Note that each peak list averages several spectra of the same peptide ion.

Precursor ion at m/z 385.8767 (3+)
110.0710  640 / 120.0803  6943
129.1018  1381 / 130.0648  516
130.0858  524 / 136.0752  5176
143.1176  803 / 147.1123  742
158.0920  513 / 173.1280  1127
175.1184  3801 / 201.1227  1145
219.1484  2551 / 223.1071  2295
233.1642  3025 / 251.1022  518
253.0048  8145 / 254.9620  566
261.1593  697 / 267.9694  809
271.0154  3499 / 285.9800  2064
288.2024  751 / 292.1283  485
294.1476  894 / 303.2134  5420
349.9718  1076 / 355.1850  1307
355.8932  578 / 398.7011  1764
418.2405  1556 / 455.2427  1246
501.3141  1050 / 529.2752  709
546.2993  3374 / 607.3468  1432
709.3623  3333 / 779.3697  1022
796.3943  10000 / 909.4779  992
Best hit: VFLSYQDKR (prob. 0.99)
Chemical formula: C53H82N14O15 | Calculated mass: 1154.6084 Da | Matched intensity: 70% | Bonds covered: 7 of 8 | From protein: V-set and immunoglobulin domain-containing protein 8 (VSIG8, P0DPA2) | Location: 76-84
Labelled peaks: y6 at 796.39 | imm(F) at 120.08 | y2 at 303.21 | imm(Y) at 136.08 | y1 at 175.12 | y4 at 546.30 | y5 at 709.36 | FL-CO internal at 233.16 | a2 at 219.15 | SY-CO internal at 223.11 | y6 2+ at 398.70 | y3 at 418.24 | y5 2+ at 355.19 | y7 2+ at 455.24 | LS internal at 201.12 | LS-CO internal at 173.13 | y6-NH3 at 779.37 | y7 at 909.48 | y4-NH3 at 529.28 | FL internal at 261.16 | SY internal at 251.10 | y1-NH3 at 158.09 | YQ internal at 292.13

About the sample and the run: Origin (species): Homo sapiens. Peptides were fragmented with HCD.